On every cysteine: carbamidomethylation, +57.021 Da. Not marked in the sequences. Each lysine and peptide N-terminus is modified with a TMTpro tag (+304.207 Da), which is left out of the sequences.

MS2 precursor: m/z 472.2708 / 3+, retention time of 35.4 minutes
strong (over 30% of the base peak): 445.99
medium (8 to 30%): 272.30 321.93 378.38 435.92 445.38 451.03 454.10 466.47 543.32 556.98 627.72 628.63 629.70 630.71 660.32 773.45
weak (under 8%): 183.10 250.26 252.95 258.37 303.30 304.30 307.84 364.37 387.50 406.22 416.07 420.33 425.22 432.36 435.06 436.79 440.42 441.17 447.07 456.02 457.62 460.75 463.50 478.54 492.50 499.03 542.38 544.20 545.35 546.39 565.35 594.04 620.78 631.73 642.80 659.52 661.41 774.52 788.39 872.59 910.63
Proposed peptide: THVLDIEQR
Chance of being right: 99%
Other candidates: n/a
Modified residues: only the fixed ones; Calculated monoisotopic mass: 1413.7901 Da; Mass error: +0.4 ppm; Share of listed intensity explained: 40%; Bond coverage: 7 of 8; Order taken from the database: Q8-R9
Assigned peaks: {"y2": 303.30, "y3": 432.36, "y4": 545.35, "y5": 660.32, "y6": 773.45, "y7": 872.59, "b1": 406.22, "b2": 543.32, "b2 2+": 272.30, "b5 2+": 435.92, "b6 2+": 492.50, "b7 2+": 556.98, "b3 2+ or y5-H2O 2+": 321.93, "p-H2O 3+": 466.47, "b2 13C": 544.20, "y4 13C": 546.39, "y5 13C": 661.41, "y6 13C": 774.52}

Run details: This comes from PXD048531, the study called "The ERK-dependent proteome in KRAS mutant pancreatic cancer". The sample analysed here came from Homo sapiens. Recorded for this sample: material: cultured cells; health: pancreatic ductal adenocarcinoma (KRAS mutant); extract: total peptides (global proteome); multiplexed conditions: SCH772984 1 uM vs vehicle (DMSO), 1 h and 24 h; fraction: 15. The digesting enzyme was trypsin. Spectra were recorded on Orbitrap Fusion Lumos using CID fragmentation. Fragment masses are of low resolution, good to about 0.5 m/z.